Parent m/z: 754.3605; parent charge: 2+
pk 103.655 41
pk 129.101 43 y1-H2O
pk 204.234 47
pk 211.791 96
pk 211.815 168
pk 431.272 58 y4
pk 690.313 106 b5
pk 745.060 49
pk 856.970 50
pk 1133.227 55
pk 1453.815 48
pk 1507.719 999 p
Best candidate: RFEEQEEEAGRK
Estimated probability: 0.60
Precursor neutral mass: 1506.706 Da

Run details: This sample is of Bacillus subtilis subsp. subtilis str. 168 origin. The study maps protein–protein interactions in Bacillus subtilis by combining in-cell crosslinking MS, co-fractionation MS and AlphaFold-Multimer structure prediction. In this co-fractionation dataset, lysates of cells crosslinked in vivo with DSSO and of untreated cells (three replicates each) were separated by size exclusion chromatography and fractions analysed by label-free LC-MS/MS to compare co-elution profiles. Sample details: strain: 168. The digestion used trypsin. These spectra were measured on Q Exactive.